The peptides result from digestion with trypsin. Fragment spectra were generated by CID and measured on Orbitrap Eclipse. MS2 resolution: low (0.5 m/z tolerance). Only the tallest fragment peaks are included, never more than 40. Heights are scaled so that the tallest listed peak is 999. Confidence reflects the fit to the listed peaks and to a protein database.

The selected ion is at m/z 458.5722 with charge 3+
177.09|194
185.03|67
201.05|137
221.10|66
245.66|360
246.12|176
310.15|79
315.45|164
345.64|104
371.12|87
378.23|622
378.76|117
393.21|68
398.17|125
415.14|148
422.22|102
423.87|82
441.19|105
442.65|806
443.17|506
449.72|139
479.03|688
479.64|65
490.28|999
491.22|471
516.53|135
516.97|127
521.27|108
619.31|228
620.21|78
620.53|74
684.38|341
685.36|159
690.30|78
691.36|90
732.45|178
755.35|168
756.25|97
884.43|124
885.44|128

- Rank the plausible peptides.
  [TMTpro]-ESYAEPAFR
Confidence: secure

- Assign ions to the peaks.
  393.21 (y3), 490.28 (y4), 245.66 (y4++), 619.31 (y5), 310.15 (y5++), 690.30 (y6), 345.64 (y6++), 521.27 (b2), 684.38 (b3), 755.35 (b4), 378.23 (b4++), 884.43 (b5), 442.65 (b5++), 620.21 (y5 13C), 685.36 (b3 13C), 756.25 (b4 13C)

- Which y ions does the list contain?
  y3, y4, y5 and y6.

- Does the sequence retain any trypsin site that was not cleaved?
  There are none.

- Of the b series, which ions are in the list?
  b2, b3, b4 and b5.

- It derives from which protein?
  ThuA domain-containing protein (J4032_13745, A0ABY3WM99), residues 1024 to 1032; the same sequence is also encoded elsewhere (other genes: 1).